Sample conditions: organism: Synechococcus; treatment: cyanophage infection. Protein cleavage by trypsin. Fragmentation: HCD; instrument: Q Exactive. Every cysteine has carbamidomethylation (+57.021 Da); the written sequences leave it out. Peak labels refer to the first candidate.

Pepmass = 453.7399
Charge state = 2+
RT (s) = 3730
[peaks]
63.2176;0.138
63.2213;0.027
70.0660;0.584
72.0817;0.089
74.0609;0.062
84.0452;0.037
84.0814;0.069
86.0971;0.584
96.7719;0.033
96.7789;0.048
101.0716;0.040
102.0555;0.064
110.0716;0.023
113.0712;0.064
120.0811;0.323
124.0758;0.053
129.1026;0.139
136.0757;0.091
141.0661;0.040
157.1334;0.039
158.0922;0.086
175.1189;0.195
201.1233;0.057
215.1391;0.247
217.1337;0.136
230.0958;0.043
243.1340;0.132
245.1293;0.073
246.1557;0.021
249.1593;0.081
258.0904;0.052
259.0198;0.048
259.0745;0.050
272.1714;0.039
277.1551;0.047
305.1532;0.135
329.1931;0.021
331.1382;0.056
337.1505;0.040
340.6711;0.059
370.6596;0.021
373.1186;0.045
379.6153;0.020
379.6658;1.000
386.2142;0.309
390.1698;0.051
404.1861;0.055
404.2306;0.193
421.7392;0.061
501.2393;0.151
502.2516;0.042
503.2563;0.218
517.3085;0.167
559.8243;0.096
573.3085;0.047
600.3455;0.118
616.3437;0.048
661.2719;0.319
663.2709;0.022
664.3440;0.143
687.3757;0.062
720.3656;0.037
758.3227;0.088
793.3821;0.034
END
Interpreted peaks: 74.06 = immonium T, 84.05 = immonium E-H2O, 86.10 = immonium L/I, 102.06 = immonium E, 158.09 = y1-NH3, 175.12 = y1, 215.14 = a2, 243.13 = b2, 246.16 = y2, 329.19 = y3-H2O, 386.21 = y4-H2O, 390.17 = b3, 421.74 = prec-CH4SO²⁺, 503.26 = b4, 517.31 = y5, 600.35 = y6-CH4SO, 664.34 = y6, 793.38 = y7
Suggested sequence: IEM[Oxidation]LGTAR
Chance of being right: 50%
Could also be: LEM[Oxidation]LGTAR 50%
Measured neutral mass: 905.465 Da